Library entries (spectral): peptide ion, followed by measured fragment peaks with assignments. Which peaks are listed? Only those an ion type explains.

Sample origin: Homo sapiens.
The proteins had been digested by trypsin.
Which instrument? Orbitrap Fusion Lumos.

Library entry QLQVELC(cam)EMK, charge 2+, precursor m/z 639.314
908.42 = 100 [y7]
809.36 = 93 [y6]
353.18 = 83 [b3-NH3]
214.15 = 65 [a2]
129.10 = 64 [y1-H2O]
680.31 = 63 [y5]
1036.48 = 51 [y8]
147.11 = 49 [y1]
630.31 = 47 [p-H2O++]
567.23 = 46 [y4]
242.15 = 44 [b2]
1019.46 = 44 [y8-NH3]
278.15 = 42 [y2]
890.40 = 35 [y7-H2O]
224.14 = 29 [b2-H2O]
225.12 = 23 [b2-NH3]
982.46 = 21 [b8-H2O]
Probability: 99%

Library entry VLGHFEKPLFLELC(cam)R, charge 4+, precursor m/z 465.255
577.28 = 100 [y4]
448.23 = 76 [y3]
690.36 = 65 [y5]
837.43 = 54 [y6]
1047.57 = 31 [y8]
335.15 = 31 [y2]
195.09 = 31 [internal-GH]
185.16 = 25 [a2]
183.15 = 24 [internal-PL-CO]
308.17 = 21 [internal-LGH]
211.14 = 19 [internal-PL]
530.28 = 17 [y12+++]
559.26 = 16 [y4-H2O]
549.29 = 16 [y13+++]
175.12 = 16 [y1]
318.12 = 14 [y2-NH3]
233.16 = 14 [internal-LF-CO]
726.39 = 10 [y11++]
950.51 = 10 [y7]
167.09 = 10 [internal-GH-CO]
215.14 = 9 [internal-LE-CO]
586.98 = 9 [y14+++]
683.35 = 8 [b6]
471.20 = 8 [internal-GHFE]
455.24 = 7 [internal-LGHF]
358.21 = 7 [internal-PLF]
524.28 = 7 [y8++]
584.83 = 7 [b10++]
554.31 = 6 [b5]
811.44 = 6 [b7]
261.16 = 6 [internal-LF]
213.16 = 6 [b2]
243.13 = 5 [internal-LE]
Probability: 99%

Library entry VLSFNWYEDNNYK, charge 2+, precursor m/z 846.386
945.39 = 100 [y7]
185.16 = 80 [a2]
1131.47 = 51 [y8]
782.33 = 47 [y6]
213.16 = 46 [b2]
1479.61 = 44 [y11]
1245.52 = 41 [y9]
653.29 = 32 [y5]
538.26 = 31 [y4]
207.11 = 25 [internal-SF-CO]
282.18 = 24 [b3-H2O]
300.19 = 20 [b3]
1392.60 = 18 [y10]
349.15 = 13 [internal-SFN]
1228.49 = 12 [y9-NH3]
235.11 = 12 [internal-SF]
928.36 = 12 [y7-NH3]
424.22 = 12 [y3]
1462.60 = 11 [y11-NH3]
147.11 = 11 [y1]
262.12 = 10 [internal-FN]
159.09 = 10 [Imm-W]
310.18 = 8 [y2]
521.23 = 8 [y4-NH3]
201.12 = 7 [internal-LS]
765.31 = 6 [y6-NH3]
1114.44 = 6 [y8-NH3]
544.27 = 5 [b5-NH3]
Probability: 99%